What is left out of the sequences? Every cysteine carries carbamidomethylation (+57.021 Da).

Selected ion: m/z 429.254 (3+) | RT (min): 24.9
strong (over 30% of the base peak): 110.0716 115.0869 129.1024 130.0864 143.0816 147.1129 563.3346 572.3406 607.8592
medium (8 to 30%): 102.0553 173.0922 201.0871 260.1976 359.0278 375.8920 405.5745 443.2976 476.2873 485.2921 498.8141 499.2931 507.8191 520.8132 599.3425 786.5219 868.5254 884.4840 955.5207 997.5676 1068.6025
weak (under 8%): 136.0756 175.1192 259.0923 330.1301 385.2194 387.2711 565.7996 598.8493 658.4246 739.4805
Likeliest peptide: AAEEVKRELIK (high, 99%)
Modifications: none | Monoisotopic mass: 1284.7402 Da | Bonds covered: 8 of 10 | Species: Homo sapiens | Neutral mass: 1284.740 Da
Assigned peaks: 572.3406 = y9 2+; 115.0869 = a2; 607.8592 = y10 2+; 129.1024 = y1-H2O; 147.1129 = y1; 143.0816 = b2; 130.0864 = y1-NH3; 563.3346 = y9-H2O 2+; 507.8191 = y8 2+; 443.2976 = y7 2+; 201.0871 = int AE; 102.0553 = Imm-E; 173.0922 = int AE-CO; 498.8141 = y8-H2O 2+; 599.3425 = y10-NH3 2+; 485.2921 = y4-NH3; 786.5219 = y6; 405.5745 = y10 3+; 260.1976 = y2; 259.0923 = int EE; 598.8493 = y10-H2O 2+; 658.4246 = y5; 330.1301 = int AEE

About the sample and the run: The sample material stems from Homo sapiens. Conditions of this sample: strain: U2OS; treatment: untreated; time: 0 h; extract: His10-SUMO-2 conjugate purification (denaturing). Enzymatic digestion was performed using trypsin. The fragments were produced by HCD.